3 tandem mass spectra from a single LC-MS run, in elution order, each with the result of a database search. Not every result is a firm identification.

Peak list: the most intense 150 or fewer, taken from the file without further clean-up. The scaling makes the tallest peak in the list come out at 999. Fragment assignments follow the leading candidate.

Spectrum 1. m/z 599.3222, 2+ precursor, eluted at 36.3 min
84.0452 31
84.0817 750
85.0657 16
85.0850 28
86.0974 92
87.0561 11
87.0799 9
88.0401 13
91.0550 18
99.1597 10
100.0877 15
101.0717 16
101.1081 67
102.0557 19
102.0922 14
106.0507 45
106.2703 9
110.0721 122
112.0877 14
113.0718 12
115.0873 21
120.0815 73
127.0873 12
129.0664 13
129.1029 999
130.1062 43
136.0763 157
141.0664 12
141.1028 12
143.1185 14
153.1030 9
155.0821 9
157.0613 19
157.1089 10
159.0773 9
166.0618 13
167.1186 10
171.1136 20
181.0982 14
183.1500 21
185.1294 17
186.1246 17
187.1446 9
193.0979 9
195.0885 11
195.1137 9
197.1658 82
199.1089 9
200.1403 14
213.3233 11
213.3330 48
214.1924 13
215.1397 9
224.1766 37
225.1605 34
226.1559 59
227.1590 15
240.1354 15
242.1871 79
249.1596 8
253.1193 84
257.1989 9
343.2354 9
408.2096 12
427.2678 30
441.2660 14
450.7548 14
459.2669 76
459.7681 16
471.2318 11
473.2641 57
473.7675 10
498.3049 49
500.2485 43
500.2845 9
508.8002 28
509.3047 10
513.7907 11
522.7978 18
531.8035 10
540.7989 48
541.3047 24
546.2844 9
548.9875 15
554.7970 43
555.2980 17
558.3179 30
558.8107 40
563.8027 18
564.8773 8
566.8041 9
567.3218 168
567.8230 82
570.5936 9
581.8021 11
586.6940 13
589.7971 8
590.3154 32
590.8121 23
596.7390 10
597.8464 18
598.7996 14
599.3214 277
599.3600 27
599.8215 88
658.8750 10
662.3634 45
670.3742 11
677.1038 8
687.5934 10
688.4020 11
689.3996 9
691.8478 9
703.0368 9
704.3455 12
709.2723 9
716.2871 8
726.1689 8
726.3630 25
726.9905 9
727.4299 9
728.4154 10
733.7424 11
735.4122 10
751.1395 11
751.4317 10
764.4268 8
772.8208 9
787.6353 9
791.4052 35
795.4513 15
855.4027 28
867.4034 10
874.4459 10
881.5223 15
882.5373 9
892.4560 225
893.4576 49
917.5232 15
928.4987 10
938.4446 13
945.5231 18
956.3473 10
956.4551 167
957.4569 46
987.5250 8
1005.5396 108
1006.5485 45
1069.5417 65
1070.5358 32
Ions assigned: imm K-NH3 84.0817, parent++ 599.3214, y8-CH4SO 892.4560, parent-CH4SO++ 567.3218, y8 956.4551, imm Y 136.0763, y9-CH4SO 1005.5396, imm L/I 86.0974, parent++ 13C 599.8215, y2 253.1193, parent-CH4SO++ 13C 567.8230, b2 242.1871, a1 101.1081, y9 1069.5417, b8++ 473.2641, y8-CH4SO 13C 893.4576, y8 13C 957.4569, y6-CH4SO 662.3634, y9-CH4SO 13C 1006.5485, b9++ 554.7970, b2-H2O 224.1766, y7-CH4SO 791.4052, b2-NH3 225.1605, parent-H2O++ 590.3154, y9 13C 1070.5358, imm E-H2O 84.0452, y7 855.4027, imm K-NH3 13C 85.0850, y6 726.3630, parent-H2O++ 13C 590.8121, imm E 102.0557, b8 945.5231, b9++ 13C 555.2980, b8-CH4SO 881.5223, a8 917.5232, imm R-NH3 112.0877, y8-H2O 938.4446, a2 214.1924, b7-NH3++ 408.2096, b8-NH3 928.4987, b8++ 13C 473.7675, b3 343.2354, b9-NH3++ 546.2844
Interpretation: KLTEM[+15.9949]RGIYA
Match probability: 99%
PTMs: oxidation on M5
Monoisotopic mass: 1196.6223 Da
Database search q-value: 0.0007
Residues the ladder does not order: M5-I8

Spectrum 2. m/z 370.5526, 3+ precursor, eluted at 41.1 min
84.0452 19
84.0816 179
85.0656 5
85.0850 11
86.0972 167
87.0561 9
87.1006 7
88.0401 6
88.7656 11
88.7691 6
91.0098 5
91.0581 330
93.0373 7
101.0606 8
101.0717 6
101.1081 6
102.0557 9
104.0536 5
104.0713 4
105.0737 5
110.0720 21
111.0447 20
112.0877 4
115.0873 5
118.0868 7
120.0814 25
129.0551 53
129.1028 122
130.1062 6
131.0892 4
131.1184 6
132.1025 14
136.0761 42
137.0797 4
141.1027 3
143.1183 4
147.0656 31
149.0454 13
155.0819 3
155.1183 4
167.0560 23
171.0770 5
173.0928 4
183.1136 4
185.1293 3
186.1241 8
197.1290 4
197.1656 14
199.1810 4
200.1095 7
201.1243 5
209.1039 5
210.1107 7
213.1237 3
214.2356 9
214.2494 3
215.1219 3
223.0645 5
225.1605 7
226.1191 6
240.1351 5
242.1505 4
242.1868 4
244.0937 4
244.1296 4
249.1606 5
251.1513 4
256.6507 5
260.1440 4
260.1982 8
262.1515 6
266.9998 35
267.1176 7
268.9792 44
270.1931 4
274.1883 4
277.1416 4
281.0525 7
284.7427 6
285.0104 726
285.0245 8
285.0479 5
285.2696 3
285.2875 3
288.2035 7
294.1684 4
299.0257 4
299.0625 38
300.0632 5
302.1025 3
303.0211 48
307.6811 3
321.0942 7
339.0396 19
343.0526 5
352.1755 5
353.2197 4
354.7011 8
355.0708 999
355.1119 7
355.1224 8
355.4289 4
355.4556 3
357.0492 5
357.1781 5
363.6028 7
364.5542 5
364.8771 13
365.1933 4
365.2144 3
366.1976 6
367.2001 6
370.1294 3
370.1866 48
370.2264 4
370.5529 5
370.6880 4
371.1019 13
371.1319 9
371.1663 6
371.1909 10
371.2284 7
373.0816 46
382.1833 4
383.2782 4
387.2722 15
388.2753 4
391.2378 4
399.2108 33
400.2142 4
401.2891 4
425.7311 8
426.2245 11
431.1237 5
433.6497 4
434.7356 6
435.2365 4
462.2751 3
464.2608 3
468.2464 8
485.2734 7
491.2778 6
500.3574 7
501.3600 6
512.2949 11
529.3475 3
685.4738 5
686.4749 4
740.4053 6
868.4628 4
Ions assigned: imm K-NH3 84.0816, imm L/I 86.0972, y3 399.2108, imm H 110.0720, imm Q-NH3 84.0452, parent-NH3+++ 364.8771, y7-NH3++ 426.2245, y4 512.2949, imm K-NH3 13C 85.0850, y7-H2O++ 425.7311, b4-NH3 468.2464, imm L/I 13C 87.1006, b4 485.2734, y3++ 200.1095, b2-NH3 225.1605, y7++ 434.7356, imm Q 101.0717, a1 101.1081, y2 262.1515, y8++ 491.2778, y1-H2O 88.0401, y6 740.4053, parent-H2O+++ 364.5542, parent+++ 370.5529, y4++ 256.6507, y7++ 13C 435.2365, y3 13C 400.2142, b3-NH3 353.2197, y7 868.4628, imm R-NH3 112.0877, y3-NH3 382.1833, b2 242.1868, parent-NH3+++ 13C 365.2144
Interpretation: KLQDLIHRS
Match probability: 65%

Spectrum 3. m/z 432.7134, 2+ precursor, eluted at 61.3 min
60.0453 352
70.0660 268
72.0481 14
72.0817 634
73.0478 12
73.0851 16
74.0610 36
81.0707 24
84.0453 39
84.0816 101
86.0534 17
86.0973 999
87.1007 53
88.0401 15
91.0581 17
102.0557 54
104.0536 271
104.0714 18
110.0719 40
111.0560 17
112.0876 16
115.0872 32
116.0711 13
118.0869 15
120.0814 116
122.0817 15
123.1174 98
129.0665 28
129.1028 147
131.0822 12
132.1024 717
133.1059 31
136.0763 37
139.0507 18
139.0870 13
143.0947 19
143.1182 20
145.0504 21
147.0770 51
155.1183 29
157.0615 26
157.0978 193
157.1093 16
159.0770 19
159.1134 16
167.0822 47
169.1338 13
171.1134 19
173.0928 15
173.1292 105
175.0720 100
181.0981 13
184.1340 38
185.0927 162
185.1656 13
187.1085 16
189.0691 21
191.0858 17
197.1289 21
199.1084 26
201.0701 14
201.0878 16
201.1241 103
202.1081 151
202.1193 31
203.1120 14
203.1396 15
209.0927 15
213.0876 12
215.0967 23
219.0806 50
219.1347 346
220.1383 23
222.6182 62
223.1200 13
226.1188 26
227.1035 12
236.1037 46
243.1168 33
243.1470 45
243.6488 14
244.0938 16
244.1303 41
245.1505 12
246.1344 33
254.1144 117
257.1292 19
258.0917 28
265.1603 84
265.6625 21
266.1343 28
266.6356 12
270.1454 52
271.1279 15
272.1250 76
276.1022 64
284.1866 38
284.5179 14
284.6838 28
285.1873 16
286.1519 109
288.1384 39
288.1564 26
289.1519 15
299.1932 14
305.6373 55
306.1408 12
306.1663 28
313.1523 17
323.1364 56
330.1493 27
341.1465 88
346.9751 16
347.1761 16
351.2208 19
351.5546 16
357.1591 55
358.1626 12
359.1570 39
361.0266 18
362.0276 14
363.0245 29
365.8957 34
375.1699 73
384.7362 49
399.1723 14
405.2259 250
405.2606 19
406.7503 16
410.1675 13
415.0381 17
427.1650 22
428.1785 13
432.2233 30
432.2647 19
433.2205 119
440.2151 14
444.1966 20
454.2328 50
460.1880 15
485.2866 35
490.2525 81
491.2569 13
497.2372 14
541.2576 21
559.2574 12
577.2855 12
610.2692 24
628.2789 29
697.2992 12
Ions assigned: imm L/I 86.0973, y1 132.1024, imm V 72.0817, imm S 60.0453, y2 219.1347, imm M 104.0536, imm P 70.0660, b2 157.0978, internal SP 185.0927, a2 129.1028, internal SPS-H2O 254.1144, y2-H2O 201.1241, internal SS 175.0720, y5 490.2525, internal SPS 272.1250, b4 375.1699, internal GMS 276.1022, b4-H2O 357.1591, imm L/I 13C 87.1007, internal SS-CO 147.0770, internal MS 219.0806, internal SP-H2O 167.0822, internal SPSS 359.1570, b3 288.1384, y1 13C 133.1059, b7-H2O 628.2789, y3 306.1663, internal GMS-H2O 258.0917, internal SS-H2O 157.0615, y3-H2O 288.1564, y2 13C 220.1383, internal GM 189.0691, internal MS-CO 191.0858, a4 347.1761, imm V 13C 73.0851, internal MS-H2O 201.0701, y5 13C 491.2569, b2-H2O 139.0870, b4-H2O 13C 358.1626, b6 559.2574, y6 577.2855
Interpretation: VGMSPSSSL
Match probability: 99%
PTMs: none
Monoisotopic mass: 863.4059 Da
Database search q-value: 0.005
Residues the ladder does not order: V1-G2, P5-S6

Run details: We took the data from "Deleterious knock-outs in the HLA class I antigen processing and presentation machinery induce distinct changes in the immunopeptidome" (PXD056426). Species: Homo sapiens. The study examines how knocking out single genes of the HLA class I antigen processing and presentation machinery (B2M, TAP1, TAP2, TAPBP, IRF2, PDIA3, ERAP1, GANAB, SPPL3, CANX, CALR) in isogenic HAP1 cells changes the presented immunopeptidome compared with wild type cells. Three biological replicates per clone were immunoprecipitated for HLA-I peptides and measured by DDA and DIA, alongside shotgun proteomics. Recorded for this sample: strain: HAP1; material: cultured cells; extract: HLA class I immunopeptides (W6/32 immunoprecipitation). Keep in mind that nobody digested this sample with a protease before measuring it. Setup: Q Exactive HF, HCD.